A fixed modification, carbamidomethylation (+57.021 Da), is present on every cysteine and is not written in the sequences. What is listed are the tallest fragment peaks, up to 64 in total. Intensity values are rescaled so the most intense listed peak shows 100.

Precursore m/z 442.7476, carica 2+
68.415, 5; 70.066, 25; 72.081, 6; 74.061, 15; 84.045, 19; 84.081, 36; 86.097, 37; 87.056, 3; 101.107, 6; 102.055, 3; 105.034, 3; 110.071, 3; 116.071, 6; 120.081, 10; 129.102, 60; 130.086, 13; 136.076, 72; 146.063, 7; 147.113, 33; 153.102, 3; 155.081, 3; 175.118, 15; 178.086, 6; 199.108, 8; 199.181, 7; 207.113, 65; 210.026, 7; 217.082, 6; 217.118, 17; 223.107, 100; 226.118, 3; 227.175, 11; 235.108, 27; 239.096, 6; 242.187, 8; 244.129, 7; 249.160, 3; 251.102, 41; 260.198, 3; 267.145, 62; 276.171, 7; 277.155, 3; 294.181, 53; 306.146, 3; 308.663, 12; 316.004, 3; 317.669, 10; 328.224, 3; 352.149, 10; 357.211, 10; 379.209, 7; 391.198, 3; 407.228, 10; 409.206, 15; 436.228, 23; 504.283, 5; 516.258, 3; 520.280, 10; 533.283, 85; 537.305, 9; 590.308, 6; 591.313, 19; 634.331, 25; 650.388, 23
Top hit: AYLKDFK
Confidence: 99%
Modified residues: none | Chemical formula: C43H65N9O11 | Calculated mass: 883.4804 Da | Cleavages seen: 6 of 6 | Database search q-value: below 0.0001
Matched peaks: 84.081 is imm(K-NH3), 86.097 is imm(L/I), 101.107 is imm(K), 120.081 is imm(F), 129.102 is y1-H2O, 130.086 is y1-NH3, 136.076 is imm(Y), 147.113 is y1, 207.113 is a2, 235.108 is b2, 276.171 is y2-H2O, 277.155 is y2-NH3, 294.181 is y2, 357.211 is internal-LKD, 391.198 is y3-H2O, 407.228 is y6²⁺, 409.206 is y3, 504.283 is internal-LKDF, 520.280 is y4-NH3, 537.305 is y4, 591.313 is b5, 650.388 is y5

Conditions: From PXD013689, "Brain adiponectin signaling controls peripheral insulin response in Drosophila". Sampled organism(s): Drosophila melanogaster. Sample details: material: whole larvae lysate; extract: anti-Myc immunoprecipitation. Digestion: trypsin. These spectra were measured on Q Exactive.